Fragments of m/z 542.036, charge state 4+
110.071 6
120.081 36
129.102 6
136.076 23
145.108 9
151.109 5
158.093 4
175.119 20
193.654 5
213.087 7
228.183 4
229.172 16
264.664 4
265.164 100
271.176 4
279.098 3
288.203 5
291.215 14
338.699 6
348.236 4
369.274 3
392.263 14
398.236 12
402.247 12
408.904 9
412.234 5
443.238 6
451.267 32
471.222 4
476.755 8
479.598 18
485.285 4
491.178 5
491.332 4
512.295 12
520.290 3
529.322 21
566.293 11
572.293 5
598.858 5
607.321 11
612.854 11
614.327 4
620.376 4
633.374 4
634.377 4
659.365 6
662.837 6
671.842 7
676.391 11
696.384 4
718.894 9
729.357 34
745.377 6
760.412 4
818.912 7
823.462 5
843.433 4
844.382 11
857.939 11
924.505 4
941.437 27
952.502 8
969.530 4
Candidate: (itraq4)-RLDFFEK(itraq4)PDYDYLR (very high)
Formula: C96[13C]6H149N23[15N]2O27
Calculated mass: 2164.1197 Da
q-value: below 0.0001
Order not shown by the fragments: L2-D3
Peak identities:
110.071 6 n/a
120.081 36 F immonium
129.102 6 n/a
136.076 23 Y immonium
145.108 9 whole tag
151.109 5 b1(2+)
158.093 4 y1-NH3
175.119 20 y1
193.654 5 n/a
213.087 7 internal PD
228.183 4 n/a
229.172 16 n/a
264.664 4 n/a
265.164 100 b3(2+)
271.176 4 y2-NH3
279.098 3 internal DY
288.203 5 y2
291.215 14 n/a
338.699 6 b4(2+)
348.236 4 n/a
369.274 3 n/a
392.263 14 n/a
398.236 12 n/a
402.247 12 internal EK(itraq4)
408.904 9 b7(3+)
412.234 5 b5(2+)
443.238 6 n/a
451.267 32 y3
471.222 4 y7(2+)
476.755 8 b6(2+)
479.598 18 b9(3+)
485.285 4 internal K(itraq4)PD
491.178 5 internal PDYD
491.332 4 n/a
512.295 12 b3-NH3
520.290 3 n/a
529.322 21 b3
566.293 11 y4
572.293 5 b11(3+)
598.858 5 n/a
607.321 11 y8(2+)
612.854 11 b7(2+)
614.327 4 internal EK(itraq4)PD
620.376 4 n/a
633.374 4 n/a
634.377 4 n/a
659.365 6 b4-NH3
662.837 6 y9-H2O(2+)
671.842 7 y9(2+)
676.391 11 b4
696.384 4 internal FFEK(itraq4)
718.894 9 b9(2+)
729.357 34 y5
745.377 6 y10(2+)
760.412 4 n/a
818.912 7 y11(2+)
823.462 5 b5
843.433 4 n/a
844.382 11 y6
857.939 11 b11(2+)
924.505 4 a6
941.437 27 y7
952.502 8 b6
969.530 4 n/a

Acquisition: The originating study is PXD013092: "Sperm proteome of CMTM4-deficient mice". The analysed material came from Mus musculus. Conditions of this sample: material: sperm; itraq mix: Cmtm4 knockout and wild type. Digestion was done with trypsin. Run on Q Exactive.